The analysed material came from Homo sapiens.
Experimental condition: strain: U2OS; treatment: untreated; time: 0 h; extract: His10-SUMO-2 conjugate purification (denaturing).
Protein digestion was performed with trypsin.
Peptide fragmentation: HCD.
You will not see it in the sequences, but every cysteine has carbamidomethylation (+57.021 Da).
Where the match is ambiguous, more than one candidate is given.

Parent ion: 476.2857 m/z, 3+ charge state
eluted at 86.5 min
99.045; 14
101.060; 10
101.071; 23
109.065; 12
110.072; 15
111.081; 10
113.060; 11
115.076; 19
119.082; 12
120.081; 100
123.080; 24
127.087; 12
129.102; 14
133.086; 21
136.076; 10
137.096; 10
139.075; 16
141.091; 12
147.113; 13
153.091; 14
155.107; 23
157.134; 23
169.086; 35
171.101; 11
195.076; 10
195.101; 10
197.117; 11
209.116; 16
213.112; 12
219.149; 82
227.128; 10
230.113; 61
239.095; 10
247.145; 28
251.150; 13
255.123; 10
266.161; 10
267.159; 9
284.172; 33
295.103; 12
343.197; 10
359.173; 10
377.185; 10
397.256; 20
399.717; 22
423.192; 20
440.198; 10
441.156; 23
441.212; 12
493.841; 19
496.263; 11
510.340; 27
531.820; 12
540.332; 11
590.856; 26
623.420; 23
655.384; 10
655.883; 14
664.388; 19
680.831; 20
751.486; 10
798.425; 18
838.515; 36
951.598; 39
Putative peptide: VFTQLSQLILHK
Estimated probability: 99%
Mods: none
Molecular formula: C67H111N17O17
Calculated mass: 1425.8344 Da
Share of listed intensity explained: 54%
Cleavages seen: 11 of 11
From protein: Zinc finger protein 420 (ZNF420, Q8TAQ5)
Peak assignments: 101.07 -> immonium Q | 110.07 -> immonium H | 120.08 -> immonium F | 129.10 -> y1-H2O | 147.11 -> y1 | 219.15 -> a2 | 230.11 -> int TQ | 247.15 -> b2 | 251.15 -> int LH | 266.16 -> y2-H2O | 284.17 -> y2 | 343.20 -> int TQL | 359.17 -> int FTQ-H2O | 377.19 -> int FTQ | 397.26 -> y3 | 510.34 -> y4 | 531.82 -> y9-NH3^2 | 540.33 -> y9^2 | 590.86 -> y10^2 | 623.42 -> y5 | 655.38 -> y11-H2O^2 | 655.88 -> y11-NH3^2 | 664.39 -> y11^2 | 751.49 -> y6 | 838.52 -> y7 | 951.60 -> y8